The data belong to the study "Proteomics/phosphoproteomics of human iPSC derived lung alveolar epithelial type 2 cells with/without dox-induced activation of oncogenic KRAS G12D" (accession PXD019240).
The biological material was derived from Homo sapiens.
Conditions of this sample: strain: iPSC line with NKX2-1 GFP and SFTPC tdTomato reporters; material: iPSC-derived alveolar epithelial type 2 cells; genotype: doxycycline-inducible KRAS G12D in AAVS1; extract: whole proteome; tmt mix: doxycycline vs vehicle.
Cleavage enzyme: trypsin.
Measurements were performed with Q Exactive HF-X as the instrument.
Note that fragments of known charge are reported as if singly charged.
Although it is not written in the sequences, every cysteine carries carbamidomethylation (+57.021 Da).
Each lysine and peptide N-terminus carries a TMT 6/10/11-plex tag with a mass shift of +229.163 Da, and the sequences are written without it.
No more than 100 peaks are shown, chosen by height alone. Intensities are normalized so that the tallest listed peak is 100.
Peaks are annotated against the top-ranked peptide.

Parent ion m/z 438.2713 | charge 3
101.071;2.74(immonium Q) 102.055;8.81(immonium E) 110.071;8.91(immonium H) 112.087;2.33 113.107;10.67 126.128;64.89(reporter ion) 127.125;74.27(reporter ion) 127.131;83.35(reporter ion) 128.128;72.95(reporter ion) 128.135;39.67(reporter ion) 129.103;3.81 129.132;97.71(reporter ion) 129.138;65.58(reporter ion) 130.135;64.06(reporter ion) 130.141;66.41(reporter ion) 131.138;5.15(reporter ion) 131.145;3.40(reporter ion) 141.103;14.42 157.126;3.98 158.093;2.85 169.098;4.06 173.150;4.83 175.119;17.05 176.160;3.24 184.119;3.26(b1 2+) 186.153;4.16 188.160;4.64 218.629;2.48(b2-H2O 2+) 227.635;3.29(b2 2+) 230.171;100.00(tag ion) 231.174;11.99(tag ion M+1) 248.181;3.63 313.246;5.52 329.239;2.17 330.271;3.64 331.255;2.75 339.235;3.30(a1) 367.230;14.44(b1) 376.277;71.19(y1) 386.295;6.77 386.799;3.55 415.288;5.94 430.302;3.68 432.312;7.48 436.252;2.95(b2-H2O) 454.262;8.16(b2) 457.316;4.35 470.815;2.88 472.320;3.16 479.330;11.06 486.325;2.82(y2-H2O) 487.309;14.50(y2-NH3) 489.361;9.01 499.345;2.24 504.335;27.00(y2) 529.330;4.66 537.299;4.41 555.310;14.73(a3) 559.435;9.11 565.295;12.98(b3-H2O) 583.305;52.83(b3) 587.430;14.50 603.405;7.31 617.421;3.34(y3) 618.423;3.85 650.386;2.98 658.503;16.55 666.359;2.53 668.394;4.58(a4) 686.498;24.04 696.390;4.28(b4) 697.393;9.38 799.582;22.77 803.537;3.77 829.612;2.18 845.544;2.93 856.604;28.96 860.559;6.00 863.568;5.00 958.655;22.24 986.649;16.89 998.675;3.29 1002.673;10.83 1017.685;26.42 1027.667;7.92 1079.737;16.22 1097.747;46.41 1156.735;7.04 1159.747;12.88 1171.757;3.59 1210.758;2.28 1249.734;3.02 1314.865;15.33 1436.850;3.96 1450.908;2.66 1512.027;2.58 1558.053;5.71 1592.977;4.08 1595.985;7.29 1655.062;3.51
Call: HSELLQK (confidence 99%)
Modified residues: only the fixed ones
Formula: C53[13C]8H103N13[15N]2O16
Calculated mass: 1311.7916 Da
Matched intensity: 65%
From protein: Small ribosomal subunit protein bS1m (MRPS28, Q9Y2Q9)
Organism: Homo sapiens
Measured neutral mass: 1311.792 Da
Order not fixed by the main ion series: none